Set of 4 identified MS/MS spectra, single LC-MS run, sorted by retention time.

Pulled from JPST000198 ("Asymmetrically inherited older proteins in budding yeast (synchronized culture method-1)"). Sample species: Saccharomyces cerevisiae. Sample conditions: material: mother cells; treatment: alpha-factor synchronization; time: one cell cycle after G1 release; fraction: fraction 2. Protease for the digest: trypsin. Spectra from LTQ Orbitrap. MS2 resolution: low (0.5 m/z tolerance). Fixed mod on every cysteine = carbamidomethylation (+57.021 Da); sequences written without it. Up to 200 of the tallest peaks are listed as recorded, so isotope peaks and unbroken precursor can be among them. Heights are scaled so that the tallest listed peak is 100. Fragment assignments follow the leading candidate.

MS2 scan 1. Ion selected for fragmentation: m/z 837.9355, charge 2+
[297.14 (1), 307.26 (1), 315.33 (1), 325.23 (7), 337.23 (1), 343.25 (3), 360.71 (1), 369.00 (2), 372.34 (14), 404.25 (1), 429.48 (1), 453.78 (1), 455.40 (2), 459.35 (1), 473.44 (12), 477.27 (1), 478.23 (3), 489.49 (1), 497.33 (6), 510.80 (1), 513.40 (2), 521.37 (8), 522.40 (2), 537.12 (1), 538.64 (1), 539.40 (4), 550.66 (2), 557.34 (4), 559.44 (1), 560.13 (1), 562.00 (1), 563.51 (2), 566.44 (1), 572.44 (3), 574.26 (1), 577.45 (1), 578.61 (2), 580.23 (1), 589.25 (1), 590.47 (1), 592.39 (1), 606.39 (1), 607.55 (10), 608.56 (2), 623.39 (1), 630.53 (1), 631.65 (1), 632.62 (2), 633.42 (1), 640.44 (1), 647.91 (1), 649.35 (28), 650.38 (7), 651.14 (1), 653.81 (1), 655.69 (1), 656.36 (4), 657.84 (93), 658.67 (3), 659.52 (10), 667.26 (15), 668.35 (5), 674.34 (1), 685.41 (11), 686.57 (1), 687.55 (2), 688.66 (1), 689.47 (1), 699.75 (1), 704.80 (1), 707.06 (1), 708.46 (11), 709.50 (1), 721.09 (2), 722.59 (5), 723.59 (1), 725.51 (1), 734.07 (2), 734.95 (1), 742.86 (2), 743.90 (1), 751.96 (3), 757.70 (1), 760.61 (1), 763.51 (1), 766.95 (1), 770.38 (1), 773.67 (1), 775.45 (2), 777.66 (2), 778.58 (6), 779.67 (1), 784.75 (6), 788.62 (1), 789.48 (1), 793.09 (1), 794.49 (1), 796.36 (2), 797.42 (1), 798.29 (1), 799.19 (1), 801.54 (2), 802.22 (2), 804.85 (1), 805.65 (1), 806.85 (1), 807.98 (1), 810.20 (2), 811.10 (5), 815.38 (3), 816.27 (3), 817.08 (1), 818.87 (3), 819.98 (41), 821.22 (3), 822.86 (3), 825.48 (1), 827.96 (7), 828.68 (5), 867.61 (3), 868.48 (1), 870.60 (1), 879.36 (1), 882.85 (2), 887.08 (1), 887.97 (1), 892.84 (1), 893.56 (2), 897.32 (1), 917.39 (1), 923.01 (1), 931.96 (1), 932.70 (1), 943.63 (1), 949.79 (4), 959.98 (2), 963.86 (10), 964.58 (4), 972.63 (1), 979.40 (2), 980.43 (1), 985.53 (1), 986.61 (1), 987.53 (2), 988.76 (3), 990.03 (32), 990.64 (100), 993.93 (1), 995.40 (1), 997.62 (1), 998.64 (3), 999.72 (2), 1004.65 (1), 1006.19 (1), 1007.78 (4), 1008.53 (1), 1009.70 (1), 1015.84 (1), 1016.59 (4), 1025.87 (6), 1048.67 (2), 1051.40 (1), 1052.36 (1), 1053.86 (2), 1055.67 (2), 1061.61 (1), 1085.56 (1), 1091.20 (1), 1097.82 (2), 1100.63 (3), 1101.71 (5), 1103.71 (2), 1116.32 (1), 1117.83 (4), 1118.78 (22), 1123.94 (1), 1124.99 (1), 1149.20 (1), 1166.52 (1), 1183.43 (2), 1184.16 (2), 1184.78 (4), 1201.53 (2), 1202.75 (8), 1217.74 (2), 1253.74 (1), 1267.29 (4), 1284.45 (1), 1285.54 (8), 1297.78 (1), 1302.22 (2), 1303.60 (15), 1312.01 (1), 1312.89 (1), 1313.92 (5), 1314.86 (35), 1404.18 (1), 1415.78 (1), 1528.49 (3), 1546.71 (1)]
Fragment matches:
778.58  y(7)
990.64  y(9) +PD
1118.78  y(10) +Q
1217.74  y(11) +V
1314.86  y(12) +P
657.84  y(12)(2+)
708.46  y(13)(2+) +T
751.96  y(14)(2+) +S
557.34  b(6)
685.41  b(7) +Q
1100.63  y(10)-H2O
1101.71  y(10)-NH3
343.25  b(4)-H2O
539.40  b(6)-H2O
667.26  b(7)-H2O
686.57  b(7) iso1
779.67  y(7) iso1
First choice: GDSTPVQPDLSVTPQK[Label:13C(6)]
Certainty: very strong
Explained intensity: 39% | Cleavages seen: 7 of 15 | From protein: Nucleoporin NUP60 (NUP60, P39705) | Protein positions: 448-463 | Residues whose order the peaks leave open: G1-D2, P8-D9, L10-K16

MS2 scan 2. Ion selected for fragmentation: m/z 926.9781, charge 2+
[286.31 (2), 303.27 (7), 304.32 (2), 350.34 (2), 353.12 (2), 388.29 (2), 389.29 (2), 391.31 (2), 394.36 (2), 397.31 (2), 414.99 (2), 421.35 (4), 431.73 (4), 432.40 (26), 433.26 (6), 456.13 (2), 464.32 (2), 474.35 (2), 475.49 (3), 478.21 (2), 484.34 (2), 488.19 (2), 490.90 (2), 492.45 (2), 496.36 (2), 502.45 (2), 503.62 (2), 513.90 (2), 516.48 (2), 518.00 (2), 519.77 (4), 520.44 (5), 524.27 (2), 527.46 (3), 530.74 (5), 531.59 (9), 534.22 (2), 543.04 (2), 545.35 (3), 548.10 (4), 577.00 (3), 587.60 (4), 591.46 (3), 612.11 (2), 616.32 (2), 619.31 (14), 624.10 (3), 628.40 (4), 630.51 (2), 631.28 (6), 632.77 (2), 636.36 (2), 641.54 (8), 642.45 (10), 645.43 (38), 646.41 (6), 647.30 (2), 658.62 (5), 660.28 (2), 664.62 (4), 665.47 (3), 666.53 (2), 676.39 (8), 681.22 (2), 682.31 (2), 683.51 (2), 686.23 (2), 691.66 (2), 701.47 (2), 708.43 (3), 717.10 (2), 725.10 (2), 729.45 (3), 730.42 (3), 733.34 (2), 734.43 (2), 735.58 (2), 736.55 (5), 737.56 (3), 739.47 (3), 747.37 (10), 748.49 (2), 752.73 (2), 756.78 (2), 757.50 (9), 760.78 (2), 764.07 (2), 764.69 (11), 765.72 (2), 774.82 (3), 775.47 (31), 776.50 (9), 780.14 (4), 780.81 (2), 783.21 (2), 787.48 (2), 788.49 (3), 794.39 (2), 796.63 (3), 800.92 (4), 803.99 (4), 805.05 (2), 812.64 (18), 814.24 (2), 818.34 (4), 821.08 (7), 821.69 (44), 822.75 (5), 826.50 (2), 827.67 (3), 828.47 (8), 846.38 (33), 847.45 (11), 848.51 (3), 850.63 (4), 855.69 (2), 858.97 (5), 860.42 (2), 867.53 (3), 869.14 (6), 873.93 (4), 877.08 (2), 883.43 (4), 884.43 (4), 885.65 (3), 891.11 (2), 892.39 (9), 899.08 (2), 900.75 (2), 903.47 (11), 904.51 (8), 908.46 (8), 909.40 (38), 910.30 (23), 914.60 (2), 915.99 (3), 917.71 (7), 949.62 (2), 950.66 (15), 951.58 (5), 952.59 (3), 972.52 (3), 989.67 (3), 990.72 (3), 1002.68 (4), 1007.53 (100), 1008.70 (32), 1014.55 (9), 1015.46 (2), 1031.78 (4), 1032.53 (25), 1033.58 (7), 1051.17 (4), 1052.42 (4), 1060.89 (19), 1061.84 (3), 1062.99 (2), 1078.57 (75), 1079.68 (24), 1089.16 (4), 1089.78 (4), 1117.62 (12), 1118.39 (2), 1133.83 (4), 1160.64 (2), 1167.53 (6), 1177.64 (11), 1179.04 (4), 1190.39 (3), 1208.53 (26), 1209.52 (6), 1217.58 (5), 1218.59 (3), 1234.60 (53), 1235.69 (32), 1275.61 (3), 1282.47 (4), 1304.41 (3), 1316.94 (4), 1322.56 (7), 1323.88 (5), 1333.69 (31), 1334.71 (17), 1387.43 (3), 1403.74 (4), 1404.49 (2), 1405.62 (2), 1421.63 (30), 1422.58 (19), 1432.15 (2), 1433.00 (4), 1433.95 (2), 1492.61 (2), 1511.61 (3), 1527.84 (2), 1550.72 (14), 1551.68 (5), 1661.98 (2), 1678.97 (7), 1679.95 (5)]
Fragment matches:
950.66  y(8)
1007.53  y(9) +G
1078.57  y(10) +A
1177.64  y(11) +V
1234.60  y(12) +G
1333.69  y(13) +V
619.31  b(6)
676.39  b(7) +G
775.47  b(8) +V
846.38  b(9) +A
903.47  b(10) +G
1032.53  b(11) +E
1160.64  y(11)-NH3
1217.58  y(12)-NH3
757.50  b(8)-H2O
828.47  b(9)-H2O
1014.55  b(11)-H2O
747.37  a(8) or y(6)-NH3
776.50  b(8) iso1
847.45  b(9) iso1
951.58  y(8) iso1
1008.70  y(9) iso1
1015.46  b(11)-H2O iso1
1033.58  b(11) iso1
1079.68  y(10) iso1
1218.59  y(12)-NH3 iso1
1235.69  y(12) iso1
1334.71  y(13) iso1
First choice: YADAVVGVAGEGLNVEQR[Label:13C(6)]
Certainty: very strong
Explained intensity: 42% | Cleavages seen: 7 of 17 | From protein: Pleiotropic ABC efflux transporter of multiple drugs (PDR5, P33302) | Protein positions: 998-1015 | Residues whose order the peaks leave open: Y1-V5, G12-R18

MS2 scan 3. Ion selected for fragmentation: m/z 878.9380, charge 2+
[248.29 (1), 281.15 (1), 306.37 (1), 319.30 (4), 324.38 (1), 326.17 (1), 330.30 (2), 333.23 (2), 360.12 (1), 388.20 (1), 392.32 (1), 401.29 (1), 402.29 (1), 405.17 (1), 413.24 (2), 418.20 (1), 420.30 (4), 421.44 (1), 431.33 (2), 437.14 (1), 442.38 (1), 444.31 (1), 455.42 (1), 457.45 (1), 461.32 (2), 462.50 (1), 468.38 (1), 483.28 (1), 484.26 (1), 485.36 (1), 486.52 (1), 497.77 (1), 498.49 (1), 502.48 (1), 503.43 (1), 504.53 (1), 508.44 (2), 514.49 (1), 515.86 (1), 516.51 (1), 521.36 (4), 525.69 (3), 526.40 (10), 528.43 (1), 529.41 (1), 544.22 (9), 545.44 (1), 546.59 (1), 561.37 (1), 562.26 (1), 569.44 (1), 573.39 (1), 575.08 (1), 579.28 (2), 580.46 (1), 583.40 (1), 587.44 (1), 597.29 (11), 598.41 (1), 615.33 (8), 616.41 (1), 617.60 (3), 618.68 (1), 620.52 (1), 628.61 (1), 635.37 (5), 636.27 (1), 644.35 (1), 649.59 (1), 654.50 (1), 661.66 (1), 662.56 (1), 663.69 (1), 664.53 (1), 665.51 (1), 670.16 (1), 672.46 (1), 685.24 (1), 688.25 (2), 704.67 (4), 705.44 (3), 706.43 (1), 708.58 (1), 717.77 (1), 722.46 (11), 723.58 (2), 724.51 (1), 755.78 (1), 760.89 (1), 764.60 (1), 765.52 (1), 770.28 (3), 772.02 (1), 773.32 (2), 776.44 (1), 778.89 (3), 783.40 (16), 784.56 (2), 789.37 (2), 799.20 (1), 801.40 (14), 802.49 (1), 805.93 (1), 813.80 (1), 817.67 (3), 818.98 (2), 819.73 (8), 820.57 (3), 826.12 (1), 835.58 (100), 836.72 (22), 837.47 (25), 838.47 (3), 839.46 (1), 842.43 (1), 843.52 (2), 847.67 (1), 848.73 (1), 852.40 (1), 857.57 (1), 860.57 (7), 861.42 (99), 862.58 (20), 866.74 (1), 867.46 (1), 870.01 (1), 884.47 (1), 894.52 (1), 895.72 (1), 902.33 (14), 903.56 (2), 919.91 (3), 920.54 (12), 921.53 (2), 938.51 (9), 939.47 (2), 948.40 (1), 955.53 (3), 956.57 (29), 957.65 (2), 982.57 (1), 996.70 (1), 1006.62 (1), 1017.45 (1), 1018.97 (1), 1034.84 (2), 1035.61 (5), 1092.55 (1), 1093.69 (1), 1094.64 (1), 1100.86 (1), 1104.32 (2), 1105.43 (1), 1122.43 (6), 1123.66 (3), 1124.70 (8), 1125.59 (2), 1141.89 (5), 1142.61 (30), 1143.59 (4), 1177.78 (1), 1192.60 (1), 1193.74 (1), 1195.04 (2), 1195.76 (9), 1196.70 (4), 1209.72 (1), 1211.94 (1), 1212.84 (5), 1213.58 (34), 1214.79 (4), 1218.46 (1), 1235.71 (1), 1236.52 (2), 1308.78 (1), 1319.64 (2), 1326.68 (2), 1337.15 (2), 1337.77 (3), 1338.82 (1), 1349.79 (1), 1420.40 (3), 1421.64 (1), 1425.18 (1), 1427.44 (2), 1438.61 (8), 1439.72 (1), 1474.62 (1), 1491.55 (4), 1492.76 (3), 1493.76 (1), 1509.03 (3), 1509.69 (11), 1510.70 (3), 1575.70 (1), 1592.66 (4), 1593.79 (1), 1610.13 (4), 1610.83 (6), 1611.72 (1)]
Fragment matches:
956.57  y(9)
1142.61  y(10) +W
1213.58  y(11) +A
778.89  y(14)(2+) +ETI
431.33  b(4)
544.22  b(5) +I
615.33  b(6) +A
801.40  b(7) +W
938.51  y(9)-H2O
1124.70  y(10)-H2O
526.40  b(5)-H2O
597.29  b(6)-H2O
783.40  b(7)-H2O
773.32  a(7)
598.41  b(6)-H2O iso1
616.41  b(6) iso1
784.56  b(7)-H2O iso1
802.49  b(7) iso1
957.65  y(9) iso1
1143.59  y(10) iso1
First choice: AEETIAWLDSNTTATK[Label:13C(6)]
Certainty: strong
Explained intensity: 25% | Cleavages seen: 5 of 15 | From protein: Heat shock protein SSA2 (SSA2, P10592) | Protein positions: 569-584 | Residues whose order the peaks leave open: A1-E2, E3-T4, L8-K16

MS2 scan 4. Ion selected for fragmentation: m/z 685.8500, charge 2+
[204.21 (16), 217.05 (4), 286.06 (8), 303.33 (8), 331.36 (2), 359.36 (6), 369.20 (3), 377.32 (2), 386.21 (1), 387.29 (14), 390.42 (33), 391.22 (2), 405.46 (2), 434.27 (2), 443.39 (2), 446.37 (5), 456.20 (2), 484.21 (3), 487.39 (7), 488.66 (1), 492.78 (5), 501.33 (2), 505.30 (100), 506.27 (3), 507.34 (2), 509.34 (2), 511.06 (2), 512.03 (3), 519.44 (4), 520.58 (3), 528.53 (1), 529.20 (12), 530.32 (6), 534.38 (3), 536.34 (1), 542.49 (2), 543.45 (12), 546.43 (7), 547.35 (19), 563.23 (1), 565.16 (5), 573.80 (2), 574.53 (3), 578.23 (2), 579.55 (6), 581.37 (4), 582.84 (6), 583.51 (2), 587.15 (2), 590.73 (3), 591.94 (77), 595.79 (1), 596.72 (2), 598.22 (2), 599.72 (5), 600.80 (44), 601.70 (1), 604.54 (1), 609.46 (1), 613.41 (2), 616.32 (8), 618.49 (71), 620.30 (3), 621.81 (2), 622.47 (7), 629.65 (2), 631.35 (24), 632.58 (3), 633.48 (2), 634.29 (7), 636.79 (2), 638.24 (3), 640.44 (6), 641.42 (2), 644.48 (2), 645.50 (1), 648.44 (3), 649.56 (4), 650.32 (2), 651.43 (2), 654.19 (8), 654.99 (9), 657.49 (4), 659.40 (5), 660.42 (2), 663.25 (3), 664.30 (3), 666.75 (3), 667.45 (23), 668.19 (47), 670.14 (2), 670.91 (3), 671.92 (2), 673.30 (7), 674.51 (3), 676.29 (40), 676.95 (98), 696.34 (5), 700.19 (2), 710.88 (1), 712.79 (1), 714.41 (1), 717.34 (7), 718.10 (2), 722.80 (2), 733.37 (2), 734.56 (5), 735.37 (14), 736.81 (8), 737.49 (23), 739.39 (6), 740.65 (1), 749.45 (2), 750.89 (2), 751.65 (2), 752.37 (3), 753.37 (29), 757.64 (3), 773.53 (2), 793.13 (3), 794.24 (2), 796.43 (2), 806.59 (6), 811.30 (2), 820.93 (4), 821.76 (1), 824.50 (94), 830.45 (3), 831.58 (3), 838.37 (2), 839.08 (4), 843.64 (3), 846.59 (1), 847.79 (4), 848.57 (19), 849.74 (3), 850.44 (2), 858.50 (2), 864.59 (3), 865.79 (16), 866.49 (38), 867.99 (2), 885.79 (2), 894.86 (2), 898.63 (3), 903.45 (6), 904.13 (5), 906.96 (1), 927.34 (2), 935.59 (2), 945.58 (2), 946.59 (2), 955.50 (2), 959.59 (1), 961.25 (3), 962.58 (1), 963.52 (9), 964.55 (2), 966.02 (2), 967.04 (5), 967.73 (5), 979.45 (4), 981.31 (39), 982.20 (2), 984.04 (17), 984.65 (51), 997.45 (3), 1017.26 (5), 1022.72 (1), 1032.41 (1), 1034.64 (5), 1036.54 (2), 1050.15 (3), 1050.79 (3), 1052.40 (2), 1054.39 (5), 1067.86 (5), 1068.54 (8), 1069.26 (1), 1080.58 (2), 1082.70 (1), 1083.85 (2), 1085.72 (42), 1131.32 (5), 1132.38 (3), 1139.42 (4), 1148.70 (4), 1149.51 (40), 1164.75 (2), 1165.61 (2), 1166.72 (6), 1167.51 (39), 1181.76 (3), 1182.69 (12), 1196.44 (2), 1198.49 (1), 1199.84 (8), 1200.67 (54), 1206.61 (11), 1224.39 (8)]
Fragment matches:
737.49  y(7)
824.50  y(8) +S
984.65  y(9) +C
1085.72  y(10) +T
543.45  y(10)(2+)
1200.67  y(11) +D
600.80  y(11)(2+)
387.29  b(4)
547.35  b(5) +C
634.29  b(6) +S
806.59  y(8)-H2O
1182.69  y(11)-H2O
529.20  b(5)-H2O
616.32  b(6)-H2O
359.36  a(4)
676.95  prec-H2O(2+)
530.32  b(5)-H2O iso1
First choice: GIDTCSLIDSVGK[Label:13C(6)]
Certainty: very strong
Explained intensity: 30% | Cleavages seen: 5 of 12 | From protein: Probable electron transfer flavoprotein subunit beta (CIR1, P42940) | Protein positions: 87-99 | Residues whose order the peaks leave open: G1-I2, L7-K13